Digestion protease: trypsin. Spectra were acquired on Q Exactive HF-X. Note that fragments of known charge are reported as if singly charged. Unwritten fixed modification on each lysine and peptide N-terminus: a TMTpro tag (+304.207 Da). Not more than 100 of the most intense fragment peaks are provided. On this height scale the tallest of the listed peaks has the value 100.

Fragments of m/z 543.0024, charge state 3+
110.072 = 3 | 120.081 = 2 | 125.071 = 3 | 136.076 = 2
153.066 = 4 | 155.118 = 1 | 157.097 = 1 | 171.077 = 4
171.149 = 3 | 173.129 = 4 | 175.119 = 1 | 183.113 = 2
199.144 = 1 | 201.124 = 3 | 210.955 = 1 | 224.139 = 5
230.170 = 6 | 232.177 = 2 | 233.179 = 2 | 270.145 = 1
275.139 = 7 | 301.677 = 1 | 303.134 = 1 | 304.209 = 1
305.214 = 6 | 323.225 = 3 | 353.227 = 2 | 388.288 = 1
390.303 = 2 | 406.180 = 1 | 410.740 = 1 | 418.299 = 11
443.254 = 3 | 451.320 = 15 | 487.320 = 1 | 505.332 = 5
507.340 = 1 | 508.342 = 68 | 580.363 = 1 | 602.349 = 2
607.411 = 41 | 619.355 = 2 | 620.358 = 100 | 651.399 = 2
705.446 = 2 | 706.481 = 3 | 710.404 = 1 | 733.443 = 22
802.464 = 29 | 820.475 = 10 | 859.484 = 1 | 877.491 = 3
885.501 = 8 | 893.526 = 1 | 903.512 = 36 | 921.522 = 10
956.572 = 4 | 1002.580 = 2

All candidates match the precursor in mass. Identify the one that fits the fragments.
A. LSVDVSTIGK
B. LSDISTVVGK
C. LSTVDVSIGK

B, peptide LSDISTVVGK.

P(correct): 99%
Marked peaks: 451.320 = y1 | 508.342 = y2 | 607.411 = y3 | 304.209 = y3++ | 706.481 = y4 | 418.299 = b1 | 505.332 = b2 | 620.358 = b3 | 733.443 = b4 | 820.475 = b5 | 921.522 = b6 | 487.320 = b2-H2O | 602.349 = b3-H2O | 802.464 = b5-H2O | 903.512 = b6-H2O | 1002.580 = b7-H2O | 390.303 = a1 | 705.446 = a4 | 893.526 = a6 | 157.097 = VG internal | 171.149 = VV-CO internal | 173.129 = IS-CO internal | 183.113 = IS-H2O internal | 199.144 = VV internal | 201.124 = IS internal | 305.214 = intact tag